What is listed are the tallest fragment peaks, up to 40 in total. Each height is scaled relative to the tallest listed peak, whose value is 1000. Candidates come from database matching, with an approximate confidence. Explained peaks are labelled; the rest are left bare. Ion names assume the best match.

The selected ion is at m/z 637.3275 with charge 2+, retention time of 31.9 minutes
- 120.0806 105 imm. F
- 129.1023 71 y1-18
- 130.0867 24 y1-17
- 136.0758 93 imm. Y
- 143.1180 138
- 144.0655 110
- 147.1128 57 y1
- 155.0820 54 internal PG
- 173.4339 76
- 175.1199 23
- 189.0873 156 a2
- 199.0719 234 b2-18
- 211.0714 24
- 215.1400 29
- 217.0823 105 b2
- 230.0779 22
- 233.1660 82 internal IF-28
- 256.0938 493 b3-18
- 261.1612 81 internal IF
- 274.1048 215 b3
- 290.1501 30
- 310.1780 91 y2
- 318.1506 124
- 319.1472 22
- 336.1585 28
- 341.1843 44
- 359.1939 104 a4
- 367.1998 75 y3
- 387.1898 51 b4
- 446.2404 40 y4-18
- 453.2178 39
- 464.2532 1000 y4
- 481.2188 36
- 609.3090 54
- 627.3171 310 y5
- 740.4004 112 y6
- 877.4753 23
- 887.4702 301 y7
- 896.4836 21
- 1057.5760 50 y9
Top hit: DTGIFIYPGYK (confident, 99%)
PTMs: none
Chemical formula: C62H88N12O17
Theoretical neutral mass: 1272.6390 Da
Mass error: +1.1 ppm
Intensity explained: 82%
Backbone bonds with an ion: 9 of 10
Organism: Fusobacterium nucleatum

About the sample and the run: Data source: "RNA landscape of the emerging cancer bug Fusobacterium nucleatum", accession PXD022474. The sample derives from Fusobacterium nucleatum subsp. nucleatum ATCC 23726. Experimental condition: strain: ATCC 23726. Protein cleavage by trypsin. Spectra from Orbitrap Fusion, fragmentation method HCD.